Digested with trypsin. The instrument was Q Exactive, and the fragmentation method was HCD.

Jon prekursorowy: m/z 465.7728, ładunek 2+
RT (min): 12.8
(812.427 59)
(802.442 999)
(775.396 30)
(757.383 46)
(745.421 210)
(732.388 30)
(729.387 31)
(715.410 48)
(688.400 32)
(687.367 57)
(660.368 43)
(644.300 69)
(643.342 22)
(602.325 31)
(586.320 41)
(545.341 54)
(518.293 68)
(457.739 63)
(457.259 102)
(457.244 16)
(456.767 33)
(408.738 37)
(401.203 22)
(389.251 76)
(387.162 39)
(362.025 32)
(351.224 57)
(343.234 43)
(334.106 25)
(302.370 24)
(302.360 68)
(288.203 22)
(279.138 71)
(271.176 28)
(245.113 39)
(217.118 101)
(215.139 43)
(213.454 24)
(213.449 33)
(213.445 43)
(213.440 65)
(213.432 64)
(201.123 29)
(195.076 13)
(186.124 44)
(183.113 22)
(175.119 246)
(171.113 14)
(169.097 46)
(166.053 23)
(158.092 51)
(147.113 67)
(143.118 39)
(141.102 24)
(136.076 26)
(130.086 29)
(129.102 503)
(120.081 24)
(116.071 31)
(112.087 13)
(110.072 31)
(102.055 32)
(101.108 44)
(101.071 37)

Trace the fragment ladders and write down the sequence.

The precursor at m/z 465.7728 with charge 2+ has a neutral mass of 929.531 Da.

Starting from water plus a proton (19.018), the y series reads from the C-terminus:
y1 175.119: +156.101 = R
y2 288.203: +113.084 = L/I
y3 389.251: +101.048 = T
y4 518.293: +129.042 = E
y6 688.400: +170.107 = a gap that fits A + V, or G + L/I (order open)
y7 745.421: +57.021 = G
y8 802.442: +57.021 = G
Spacing between the final y ion and MH+: 128.10 = K

b-ion ladder, read starting at the N-terminus, from a single proton (1.007):
b2 186.124: +185.117 = a gap that fits G + K (order open)
b(n) 643.342: +457.218 = a gap, not read here
Subtract the last b ion from the whole peptide (MH+, less water): 269.19 = a gap that fits L/I + R (order open)

Result: KGG[gap 170.107]ETLR, incomplete where a mass is shown. Each L may be isoleucine.

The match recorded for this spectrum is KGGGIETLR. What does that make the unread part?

Gap 170.107 -> GI (170.106)
Whole peptide: calculated 929.529 Da, measured 929.531.

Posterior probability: 99%
Peaks accounted for: 101.108 (a1), 102.055 (Imm-E), 112.087 (Imm-R-NH3), 143.118 (int(GI-CO)), 158.092 (y1-NH3), 169.097 (b2-NH3), 171.113 (int(GI)), 175.119 (y1), 186.124 (b2), 215.139 (int(TL)), 271.176 (y2-NH3), 288.203 (y2), 389.251 (y3), 401.203 (int(GIET)), 456.767 (prec-H2O(2+)), 457.259 (prec-NH3(2+)), 518.293 (y4), 643.342 (b7), 688.400 (y6), 745.421 (y7), 802.442 (y8)